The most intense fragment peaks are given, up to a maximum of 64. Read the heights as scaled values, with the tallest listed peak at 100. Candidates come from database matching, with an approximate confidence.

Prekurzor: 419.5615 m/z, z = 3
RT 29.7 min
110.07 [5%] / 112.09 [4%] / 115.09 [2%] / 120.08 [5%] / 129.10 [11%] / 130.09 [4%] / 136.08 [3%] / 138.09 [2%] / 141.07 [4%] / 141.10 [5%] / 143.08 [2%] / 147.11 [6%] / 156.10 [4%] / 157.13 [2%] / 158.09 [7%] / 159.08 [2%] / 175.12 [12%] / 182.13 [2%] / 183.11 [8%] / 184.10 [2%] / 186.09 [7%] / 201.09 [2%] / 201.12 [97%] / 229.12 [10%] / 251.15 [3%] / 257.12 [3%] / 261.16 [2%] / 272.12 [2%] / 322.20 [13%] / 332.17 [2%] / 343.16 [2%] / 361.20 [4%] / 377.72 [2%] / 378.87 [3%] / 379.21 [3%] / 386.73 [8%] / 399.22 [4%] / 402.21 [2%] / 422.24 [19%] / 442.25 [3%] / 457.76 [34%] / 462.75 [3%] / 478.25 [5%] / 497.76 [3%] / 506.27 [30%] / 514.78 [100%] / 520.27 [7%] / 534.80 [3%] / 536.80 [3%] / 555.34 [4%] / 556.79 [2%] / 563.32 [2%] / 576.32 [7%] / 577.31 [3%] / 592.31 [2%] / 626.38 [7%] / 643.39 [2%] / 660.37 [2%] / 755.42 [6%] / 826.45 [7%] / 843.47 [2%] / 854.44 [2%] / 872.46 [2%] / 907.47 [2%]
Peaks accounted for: y9^2 (514.78); a2 (201.12); y8^2 (457.76); y9-17^2 (506.27); y7^2 (422.24); y5^2 (322.20); y1 (175.12); b2 (229.12); y6^2 (386.73); int NA (186.09); y1-17 (158.09); y5-17 (626.38); y7-17 (826.45); y6-17 (755.42); Imm-R-17 (112.09); y4-17 (555.34); y3-17 (442.25); int NAA (257.12); b3 (343.16); int AA-28 (115.09); y6-18^2 (377.72); y7 (843.47); int AA (143.08); int AAE (272.12); int AE (201.09)
Assignment: DLNAAEALQRR 99%
Modified residues: none
Calculated mass: 1255.6633 Da
Precursor error: -0.5 ppm
Explained intensity: 74%
Bond coverage: 6 of 10
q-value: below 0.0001
Observed mass: 1255.663 Da
Order not fixed by the main ion series: D1-L2, A7-R10

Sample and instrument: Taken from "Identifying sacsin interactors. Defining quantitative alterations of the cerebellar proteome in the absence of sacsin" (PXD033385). Species listed for the study: Homo sapiens and Mus musculus. The sample: strain: C57BL/6; material: cerebellum; genotype: Sacs knockout; extract: whole tissue lysate (8 M urea); method: Orbitrap Exploris 480. Digest: trypsin. The data were collected using HCD fragmentation.